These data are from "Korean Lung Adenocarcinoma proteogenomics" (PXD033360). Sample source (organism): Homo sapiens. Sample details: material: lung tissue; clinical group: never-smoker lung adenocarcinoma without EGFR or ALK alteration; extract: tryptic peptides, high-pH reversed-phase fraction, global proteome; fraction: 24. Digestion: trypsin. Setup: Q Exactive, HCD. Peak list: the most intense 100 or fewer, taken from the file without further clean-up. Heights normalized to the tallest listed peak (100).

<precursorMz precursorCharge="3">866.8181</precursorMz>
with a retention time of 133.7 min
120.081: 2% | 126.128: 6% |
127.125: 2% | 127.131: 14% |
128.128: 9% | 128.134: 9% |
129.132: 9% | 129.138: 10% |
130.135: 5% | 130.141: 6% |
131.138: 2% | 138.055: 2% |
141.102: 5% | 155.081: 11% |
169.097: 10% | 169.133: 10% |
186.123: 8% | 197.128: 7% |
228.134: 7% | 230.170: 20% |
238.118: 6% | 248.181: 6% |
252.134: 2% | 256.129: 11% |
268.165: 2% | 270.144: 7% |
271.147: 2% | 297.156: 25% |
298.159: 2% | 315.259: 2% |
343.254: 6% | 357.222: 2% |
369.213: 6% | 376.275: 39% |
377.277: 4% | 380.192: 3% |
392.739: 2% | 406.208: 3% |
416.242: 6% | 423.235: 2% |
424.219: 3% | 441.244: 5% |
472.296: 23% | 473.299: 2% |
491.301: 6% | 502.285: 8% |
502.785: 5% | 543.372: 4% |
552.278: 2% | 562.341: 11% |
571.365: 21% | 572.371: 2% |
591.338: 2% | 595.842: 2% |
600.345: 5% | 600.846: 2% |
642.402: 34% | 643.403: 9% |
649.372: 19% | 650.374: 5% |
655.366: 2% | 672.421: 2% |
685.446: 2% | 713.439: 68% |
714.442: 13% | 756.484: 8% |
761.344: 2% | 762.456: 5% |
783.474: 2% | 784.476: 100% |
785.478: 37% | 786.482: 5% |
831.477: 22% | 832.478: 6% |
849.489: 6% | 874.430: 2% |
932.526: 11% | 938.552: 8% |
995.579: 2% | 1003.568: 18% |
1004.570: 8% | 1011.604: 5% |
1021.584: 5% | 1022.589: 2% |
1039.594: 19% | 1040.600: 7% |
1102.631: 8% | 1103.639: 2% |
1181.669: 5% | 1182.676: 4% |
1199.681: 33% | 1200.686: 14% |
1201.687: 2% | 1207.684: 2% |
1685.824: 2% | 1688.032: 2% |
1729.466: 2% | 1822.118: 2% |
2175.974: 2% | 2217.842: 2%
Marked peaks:
784.476	b6
713.439	b5
376.275	y1
785.478	b6 isotope
642.402	b4
1199.681	y10-CH4SO
297.156	int. PAQ
472.296	b2
831.477	y6-H2O
571.365	b3
230.170	cleaved tag
1039.594	b9
649.372	y4
1003.568	y8-CH4SO
1200.686	y10-CH4SO isotope
127.131	reporter
714.442	b5 isotope
256.129	int. PGT
932.526	y7-CH4SO
562.341	y3
155.081	int. PG
169.097	int. AP
129.138	reporter
169.133	int. PV-CO
643.403	b4 isotope
129.132	reporter
128.134	reporter
128.128	reporter
1102.631	y9-CH4SO
756.484	a6
1004.570	y8-CH4SO isotope
938.552	b8
197.128	int. PV
270.144	int. TPA
1040.600	b9 isotope
238.118	int. PGT-H2O
130.141	reporter
491.301	y2
832.478	y6-H2O isotope
126.128	reporter
849.489	y6
343.254	b1
416.242	y6-H2O(2+)
130.135	reporter
650.374	y4 isotope
141.102	int. AP-CO
1011.604	a9
1021.584	b9-H2O
786.482	b6 2nd isotope
762.456	y5
543.372	a3
377.277	y1 isotope
424.219	int. PGTPA
552.278	int. PGTPAQ
131.138	reporter
268.165	int. PVA
298.159	int. PAQ isotope
127.125	reporter
1207.684	b11
685.446	a5
252.134	int. TPA-H2O
315.259	a1
1103.639	y9-CH4SO isotope
1022.589	b9-H2O isotope
473.299	b2 isotope
1201.687	y10-CH4SO 2nd isotope
572.371	b3 isotope
271.147	int. TPA isotope
Best candidate: (tmt)-LEVAAAPGTPAQPVAM(ox)SLSADK(tmt) (very likely)
Theoretical neutral mass: 2597.4140 Da
Cleavages seen: 15 of 21
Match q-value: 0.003
Source protein: COMM domain-containing protein 4 (COMMD4, Q9H0A8)
Residues: 159-180
Observed mass: 2597.432 Da
Stretches of unproven order: P7-G8, P10-A11, Q12-M16